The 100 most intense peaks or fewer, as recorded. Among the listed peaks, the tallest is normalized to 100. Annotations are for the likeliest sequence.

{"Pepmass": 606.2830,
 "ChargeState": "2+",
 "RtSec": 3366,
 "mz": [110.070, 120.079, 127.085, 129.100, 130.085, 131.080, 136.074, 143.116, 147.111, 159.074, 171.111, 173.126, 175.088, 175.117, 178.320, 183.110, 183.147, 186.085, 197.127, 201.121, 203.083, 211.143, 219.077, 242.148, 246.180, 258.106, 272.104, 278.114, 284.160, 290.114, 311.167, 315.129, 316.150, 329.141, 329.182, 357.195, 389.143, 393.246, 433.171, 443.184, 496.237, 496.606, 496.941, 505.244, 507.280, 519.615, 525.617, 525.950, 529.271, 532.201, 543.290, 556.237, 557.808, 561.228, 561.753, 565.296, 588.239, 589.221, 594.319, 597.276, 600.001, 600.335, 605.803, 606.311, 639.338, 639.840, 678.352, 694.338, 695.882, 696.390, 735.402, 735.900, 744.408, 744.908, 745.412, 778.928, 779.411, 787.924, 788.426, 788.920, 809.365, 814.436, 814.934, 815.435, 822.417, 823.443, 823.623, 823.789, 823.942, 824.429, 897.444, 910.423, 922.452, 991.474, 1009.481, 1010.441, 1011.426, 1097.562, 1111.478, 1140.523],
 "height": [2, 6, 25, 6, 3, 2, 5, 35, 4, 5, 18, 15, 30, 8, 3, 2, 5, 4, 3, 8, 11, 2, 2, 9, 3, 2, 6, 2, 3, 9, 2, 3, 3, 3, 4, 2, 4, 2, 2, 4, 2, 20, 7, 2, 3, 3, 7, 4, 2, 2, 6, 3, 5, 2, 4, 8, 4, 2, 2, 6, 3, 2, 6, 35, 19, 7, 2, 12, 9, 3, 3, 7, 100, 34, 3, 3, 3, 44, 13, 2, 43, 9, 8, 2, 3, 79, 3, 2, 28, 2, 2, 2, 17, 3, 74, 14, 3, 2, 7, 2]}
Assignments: y_1 147.111; y_2 246.180; y_3 393.246; y_5 565.296; y_6 694.338; y_7 809.365; y_8 922.452; y_9 1009.481; y_9++ 505.244; y_10 1140.523; b_2 203.083; b_3 290.114; y_1-H2O 129.100; y_1-NH3 130.085; y_9-H2O 991.474; y_9-H2O++ 496.237; y_10-H2O++ 561.753; b_3-H2O 272.104; a_2 175.088; p-H2O++ 597.276; internal SLD 316.150; immonium F 120.079
Peptide matches:
  AMSLDEGDFVK [99%]
Modified residues: none; Monoisotopic mass: 1210.5540 Da; Mass error: -2.1 ppm; Intensity explained: 26%; Bonds covered: 9 of 10; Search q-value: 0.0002; Measured neutral mass: 1210.551 Da; Residues whose order the peaks leave open: G7-D8

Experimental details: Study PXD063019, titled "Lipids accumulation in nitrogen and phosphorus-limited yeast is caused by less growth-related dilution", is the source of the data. Organisms in this study: Yarrowia lipolytica and Rhodotorula toruloides. Digested with trypsin. Fragmentation was carried out by HCD.